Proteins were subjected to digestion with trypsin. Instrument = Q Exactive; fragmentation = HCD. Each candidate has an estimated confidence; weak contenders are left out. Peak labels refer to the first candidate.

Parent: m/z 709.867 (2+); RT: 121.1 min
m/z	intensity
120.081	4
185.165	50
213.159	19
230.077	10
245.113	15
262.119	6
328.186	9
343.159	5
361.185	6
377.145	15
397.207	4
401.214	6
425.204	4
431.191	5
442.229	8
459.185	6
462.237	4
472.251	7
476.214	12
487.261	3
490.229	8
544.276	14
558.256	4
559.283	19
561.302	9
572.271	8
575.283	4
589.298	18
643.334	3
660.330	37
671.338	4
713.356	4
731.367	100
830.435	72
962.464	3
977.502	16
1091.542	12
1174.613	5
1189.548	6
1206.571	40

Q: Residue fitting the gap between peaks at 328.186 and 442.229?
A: Gap 114.043: asparagine (N), residue mass 114.043.

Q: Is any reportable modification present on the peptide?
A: No, nothing to report.

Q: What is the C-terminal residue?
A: E (glutamate).

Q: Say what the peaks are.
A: 120.081 = F immonium; 185.165 = a_2+; 213.159 = b_2+; 230.077 = internal DN; 245.113 = y_2+; 262.119 = internal NF; 328.186 = b_3+; 343.159 = internal IDN; 361.185 = internal NFV; 377.145 = internal DNF; 401.214 = y_3+; 425.204 = b_4-NH3+; 442.229 = b_4+; 472.251 = y_4+; 476.214 = internal DNFV; 490.229 = internal IDNF; 559.283 = y_5+; 561.302 = a_5+; 572.271 = b_5-NH3+; 589.298 = b_5+; 660.330 = y_6+; 671.338 = b_6-NH3+; 713.356 = y_7-H2O+; 731.367 = y_7+; 830.435 = y_8+; 977.502 = y_9+; 1091.542 = y_10+; 1174.613 = b_11+; 1189.548 = y_11-NH3+; 1206.571 = y_11+

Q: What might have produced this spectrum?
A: VIDNFVATSARPE
Assignment confidence: 99%

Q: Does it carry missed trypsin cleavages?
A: Zero.

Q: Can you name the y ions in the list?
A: y2, y3, y4, y5, y6, y7, y8, y9, y10 and y11.